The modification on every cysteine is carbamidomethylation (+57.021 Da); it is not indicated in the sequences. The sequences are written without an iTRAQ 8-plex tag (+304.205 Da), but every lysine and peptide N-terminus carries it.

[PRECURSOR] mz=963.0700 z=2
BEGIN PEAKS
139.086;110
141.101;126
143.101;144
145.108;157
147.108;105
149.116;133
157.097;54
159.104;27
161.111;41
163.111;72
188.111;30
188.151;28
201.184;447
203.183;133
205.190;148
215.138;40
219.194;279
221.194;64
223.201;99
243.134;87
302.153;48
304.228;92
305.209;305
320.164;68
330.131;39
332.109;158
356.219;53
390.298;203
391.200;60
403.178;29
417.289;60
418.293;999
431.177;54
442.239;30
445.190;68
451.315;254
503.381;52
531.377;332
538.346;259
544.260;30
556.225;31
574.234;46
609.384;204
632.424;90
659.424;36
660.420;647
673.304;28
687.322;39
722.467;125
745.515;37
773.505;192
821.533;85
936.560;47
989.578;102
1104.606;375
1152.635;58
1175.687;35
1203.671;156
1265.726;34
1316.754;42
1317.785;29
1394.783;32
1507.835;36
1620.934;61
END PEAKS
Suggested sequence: ILEITDDVLASK [99%]
Calculated monoisotopic mass: 1924.1342 Da; Mass error: -4.6 ppm; Matched intensity: 63%; Cleavages seen: 10 of 11; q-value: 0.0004; Species: Phaeodactylum tricornutum; Order taken from the database: T5-D6
Matched peaks:
BEGIN PEAKS
139.086;110 "?"
141.101;126 "?"
143.101;144 "?"
145.108;157 "?"
147.108;105 "?"
149.116;133 "?"
157.097;54 "?"
159.104;27 "?"
161.111;41 "?"
163.111;72 "?"
188.111;30 "?"
188.151;28 "?"
201.184;447 "?"
203.183;133 "?"
205.190;148 "?"
215.138;40 "internal-IT"
219.194;279 "?"
221.194;64 "?"
223.201;99 "?"
243.134;87 "internal-LE"
302.153;48 "?"
304.228;92 "?"
305.209;305 "intact tag"
320.164;68 "?"
330.131;39 "?"
332.109;158 "internal-TDD"
356.219;53 "internal-LEI"
390.298;203 "a1"
391.200;60 "?"
403.178;29 "?"
417.289;60 "?"
418.293;999 "b1"
431.177;54 "internal-TDDV"
442.239;30 "?"
445.190;68 "internal-ITDD"
451.315;254 "y1"
503.381;52 "a2"
531.377;332 "b2"
538.346;259 "y2"
544.260;30 "?"
556.225;31 "?"
574.234;46 "?"
609.384;204 "y3"
632.424;90 "a3"
659.424;36 "?"
660.420;647 "b3"
673.304;28 "?"
687.322;39 "?"
722.467;125 "y4"
745.515;37 "?"
773.505;192 "b4"
821.533;85 "y5"
936.560;47 "y6"
989.578;102 "b6"
1104.606;375 "b7"
1152.635;58 "y8"
1175.687;35 "?"
1203.671;156 "b8"
1265.726;34 "y9"
1316.754;42 "b9"
1317.785;29 "?"
1394.783;32 "?"
1507.835;36 "y11"
1620.934;61 "?"
END PEAKS

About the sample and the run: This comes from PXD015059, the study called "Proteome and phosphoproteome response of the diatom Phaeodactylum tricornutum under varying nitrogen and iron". Sampled organism(s): Phaeodactylum tricornutum. Conditions of this sample: material: cells. Proteins were digested with trypsin. Data acquired on LTQ Orbitrap Velos.